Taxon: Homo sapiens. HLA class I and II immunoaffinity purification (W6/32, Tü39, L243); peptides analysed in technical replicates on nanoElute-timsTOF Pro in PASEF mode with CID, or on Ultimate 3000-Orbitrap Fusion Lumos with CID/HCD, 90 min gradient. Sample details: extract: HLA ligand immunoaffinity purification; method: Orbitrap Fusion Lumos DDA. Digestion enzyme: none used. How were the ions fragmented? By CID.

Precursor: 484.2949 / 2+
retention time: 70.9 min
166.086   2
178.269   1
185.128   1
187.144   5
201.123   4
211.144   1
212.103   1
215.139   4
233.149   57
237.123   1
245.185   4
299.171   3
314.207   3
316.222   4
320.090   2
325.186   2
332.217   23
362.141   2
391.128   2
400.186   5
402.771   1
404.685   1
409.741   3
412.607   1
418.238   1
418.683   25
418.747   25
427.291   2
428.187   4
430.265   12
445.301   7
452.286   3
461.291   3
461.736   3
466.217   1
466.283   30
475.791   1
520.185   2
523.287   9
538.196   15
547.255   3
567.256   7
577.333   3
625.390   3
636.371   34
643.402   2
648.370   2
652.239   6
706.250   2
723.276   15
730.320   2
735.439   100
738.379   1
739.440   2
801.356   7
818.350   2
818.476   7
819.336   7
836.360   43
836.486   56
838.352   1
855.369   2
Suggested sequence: LPNPTLVTI
Conf.: 0.99
Chemical formula: C45H78N10O13
Matched intensity: 54%
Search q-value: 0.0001
Protein match: UPF0489 protein C5orf22 (C5orf22, Q49AR2)
Position in protein: 390-398
Stretches of unproven order: L1-P2, P4-T5
Peaks accounted for:
233.149 y2
332.217 y3
445.301 y4
643.402 y6
211.144 b2
325.186 b3
523.287 b5
636.371 b6
735.439 b7
836.486 b8
215.139 y2-18
314.207 y3-18
427.291 y4-18
625.390 y6-18
739.440 y7-18
818.476 b8-18
201.123 internal VT
212.103 internal PN
Probable co-eluting peptide: DGM[Oxidation]AFNALI (2+), giving y2 245.185, y3 316.222, b3 320.090, b4 391.128, y4 430.265, b5 538.196, y5 577.333, y6 648.370, b6 652.239, b7 723.276, b8 836.360